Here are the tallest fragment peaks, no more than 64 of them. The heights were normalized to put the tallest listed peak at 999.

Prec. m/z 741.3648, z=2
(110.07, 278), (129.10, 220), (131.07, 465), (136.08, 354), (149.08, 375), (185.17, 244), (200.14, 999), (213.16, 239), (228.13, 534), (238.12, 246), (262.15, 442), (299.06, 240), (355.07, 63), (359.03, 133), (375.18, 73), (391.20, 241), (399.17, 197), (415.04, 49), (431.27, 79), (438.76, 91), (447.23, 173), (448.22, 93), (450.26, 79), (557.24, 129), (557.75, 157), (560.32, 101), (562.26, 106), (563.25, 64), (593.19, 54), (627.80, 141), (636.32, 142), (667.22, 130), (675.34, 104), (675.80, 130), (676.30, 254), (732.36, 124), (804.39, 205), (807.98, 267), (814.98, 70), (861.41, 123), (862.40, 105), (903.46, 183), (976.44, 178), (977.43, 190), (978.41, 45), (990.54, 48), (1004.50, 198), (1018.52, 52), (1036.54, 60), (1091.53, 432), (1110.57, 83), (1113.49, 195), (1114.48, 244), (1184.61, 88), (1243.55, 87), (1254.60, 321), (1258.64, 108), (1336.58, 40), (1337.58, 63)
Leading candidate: NLYSTVEDEQRK (confidence 99%)
Modifications: none
Chemical formula: C62H100N18O24
Theoretical neutral mass: 1480.7158 Da
Backbone bonds with an ion: 8 of 11
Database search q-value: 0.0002
From protein: High molecular weight rhoptry protein 3 (RhopH3, Q8I395)
Protein positions: 201-212
Species: Plasmodium falciparum
Neutral mass: 1480.715 Da
Labelled peaks:
(110.07, 278) "?", (129.10, 220) "y1-H2O", (131.07, 465) "?", (136.08, 354) "imm(Y)", (149.08, 375) "?", (185.17, 244) "?", (200.14, 999) "a2", (213.16, 239) "?", (228.13, 534) "b2", (238.12, 246) "?", (262.15, 442) "?", (299.06, 240) "?", (355.07, 63) "?", (359.03, 133) "?", (375.18, 73) "?", (391.20, 241) "b3", (399.17, 197) "?", (415.04, 49) "?", (431.27, 79) "y3", (438.76, 91) "?", (447.23, 173) "?", (448.22, 93) "?", (450.26, 79) "?", (557.24, 129) "?", (557.75, 157) "?", (560.32, 101) "y4", (562.26, 106) "b5-NH3", (563.25, 64) "?", (593.19, 54) "?", (627.80, 141) "y10 2+", (636.32, 142) "?", (667.22, 130) "?", (675.34, 104) "y5", (675.80, 130) "?", (676.30, 254) "?", (732.36, 124) "precursor-H2O 2+", (804.39, 205) "y6", (807.98, 267) "?", (814.98, 70) "?", (861.41, 123) "?", (862.40, 105) "?", (903.46, 183) "y7", (976.44, 178) "?", (977.43, 190) "?", (978.41, 45) "?", (990.54, 48) "?", (1004.50, 198) "y8", (1018.52, 52) "?", (1036.54, 60) "?", (1091.53, 432) "y9", (1110.57, 83) "?", (1113.49, 195) "?", (1114.48, 244) "?", (1184.61, 88) "?", (1243.55, 87) "?", (1254.60, 321) "y10", (1258.64, 108) "?", (1336.58, 40) "?", (1337.58, 63) "?"

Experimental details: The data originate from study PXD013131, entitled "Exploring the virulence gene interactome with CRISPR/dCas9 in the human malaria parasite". Organism: Plasmodium falciparum 3D7. Cleaved with trypsin. Note that the data were acquired on Q Exactive HF-X with HCD fragmentation.